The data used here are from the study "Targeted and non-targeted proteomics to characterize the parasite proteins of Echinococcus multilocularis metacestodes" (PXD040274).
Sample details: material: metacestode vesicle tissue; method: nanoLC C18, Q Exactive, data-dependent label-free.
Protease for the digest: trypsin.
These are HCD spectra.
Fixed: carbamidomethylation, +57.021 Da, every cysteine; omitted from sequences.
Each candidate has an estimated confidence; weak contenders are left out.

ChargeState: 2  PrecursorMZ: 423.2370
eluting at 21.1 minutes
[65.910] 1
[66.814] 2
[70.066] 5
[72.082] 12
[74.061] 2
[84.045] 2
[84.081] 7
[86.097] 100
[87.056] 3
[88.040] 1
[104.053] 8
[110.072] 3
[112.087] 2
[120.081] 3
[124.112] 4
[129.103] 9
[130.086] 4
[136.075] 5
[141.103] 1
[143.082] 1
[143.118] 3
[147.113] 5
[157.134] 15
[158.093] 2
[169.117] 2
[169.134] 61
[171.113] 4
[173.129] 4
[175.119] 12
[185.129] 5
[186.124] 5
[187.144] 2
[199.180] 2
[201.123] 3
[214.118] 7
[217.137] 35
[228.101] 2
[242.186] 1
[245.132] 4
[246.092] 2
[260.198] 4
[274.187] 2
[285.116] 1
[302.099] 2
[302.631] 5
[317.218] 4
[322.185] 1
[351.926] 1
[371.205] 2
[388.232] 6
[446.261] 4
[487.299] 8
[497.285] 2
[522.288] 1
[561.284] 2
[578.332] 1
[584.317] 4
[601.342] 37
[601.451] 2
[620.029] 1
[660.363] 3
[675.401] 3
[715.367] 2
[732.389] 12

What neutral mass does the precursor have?
Multiplying (m/z − 1.00728) by 2 gives a neutral mass of 844.459 Da.

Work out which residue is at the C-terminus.
Residue: arginine (R).

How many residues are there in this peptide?
It has 7 residues.

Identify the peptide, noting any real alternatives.
#1 LMNVNVR, probability 0.99

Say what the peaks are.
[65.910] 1 [?]
[66.814] 2 [?]
[70.066] 5 [?]
[72.082] 12 [imm(V)]
[74.061] 2 [?]
[84.045] 2 [?]
[84.081] 7 [?]
[86.097] 100 [imm(L/I)]
[87.056] 3 [imm(N)]
[88.040] 1 [?]
[104.053] 8 [imm(M)]
[110.072] 3 [?]
[112.087] 2 [imm(R-NH3)]
[120.081] 3 [?]
[124.112] 4 [?]
[129.103] 9 [?]
[130.086] 4 [?]
[136.075] 5 [?]
[141.103] 1 [?]
[143.082] 1 [?]
[143.118] 3 [?]
[147.113] 5 [?]
[157.134] 15 [?]
[158.093] 2 [y1-NH3+]
[169.117] 2 [?]
[169.134] 61 [?]
[171.113] 4 [?]
[173.129] 4 [?]
[175.119] 12 [y1+]
[185.129] 5 [?]
[186.124] 5 [int(NV-CO)]
[187.144] 2 [?]
[199.180] 2 [?]
[201.123] 3 [?]
[214.118] 7 [int(NV)]
[217.137] 35 [a2+]
[228.101] 2 [?]
[242.186] 1 [?]
[245.132] 4 [b2+]
[246.092] 2 [int(MN)]
[260.198] 4 [?]
[274.187] 2 [y2+]
[285.116] 1 [?]
[302.099] 2 [?]
[302.631] 5 [?]
[317.218] 4 [?]
[322.185] 1 [?]
[351.926] 1 [?]
[371.205] 2 [y3-NH3+]
[388.232] 6 [y3+]
[446.261] 4 [?]
[487.299] 8 [y4+]
[497.285] 2 [?]
[522.288] 1 [?]
[561.284] 2 [?]
[578.332] 1 [?]
[584.317] 4 [y5-NH3+]
[601.342] 37 [y5+]
[601.451] 2 [?]
[620.029] 1 [?]
[660.363] 3 [?]
[675.401] 3 [?]
[715.367] 2 [?]
[732.389] 12 [y6+]

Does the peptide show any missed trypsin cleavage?
Zero.

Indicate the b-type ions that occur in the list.
b2.

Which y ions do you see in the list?
y1, y2, y3, y4, y5 and y6.